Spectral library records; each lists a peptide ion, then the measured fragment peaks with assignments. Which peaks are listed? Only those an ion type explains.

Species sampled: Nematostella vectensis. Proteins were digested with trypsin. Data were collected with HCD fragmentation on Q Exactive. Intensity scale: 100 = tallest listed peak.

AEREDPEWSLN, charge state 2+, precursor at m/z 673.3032
133.061; 100 (y1)
159.092; 68 (immonium W)
246.145; 41 (y2)
550.731; 17 (b9^2+)
601.257; 62 (b5)
827.352; 49 (b7)
1013.431; 27 (b8)
1082.453; 41 (b9-H2O)
1100.463; 31 (b9)
Probability: 0.99

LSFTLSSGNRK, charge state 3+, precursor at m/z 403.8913
84.081; 7 (immonium K-NH3)
86.097; 100 (immonium L/I)
120.081; 28 (immonium F)
129.102; 9 (y1-H2O)
147.113; 7 (y1)
173.128; 19 (a2)
201.123; 12 (b2)
207.113; 21 (int SF-CO)
221.128; 9 (int FT-CO)
231.113; 5 (int FT-H2O)
235.108; 10 (int SF)
249.124; 6 (int FT)
318.144; 7 (int SFT-H2O)
324.675; 6 (y6^2+)
336.156; 8 (int SFT)
381.216; 15 (y7^2+)
431.738; 9 (y8^2+)
474.274; 5 (y4)
505.278; 7 (y9^2+)
548.790; 10 (y10^2+)
561.311; 13 (y5)
648.342; 34 (y6)
761.428; 13 (y7)
862.470; 9 (y8)
Probability: 0.99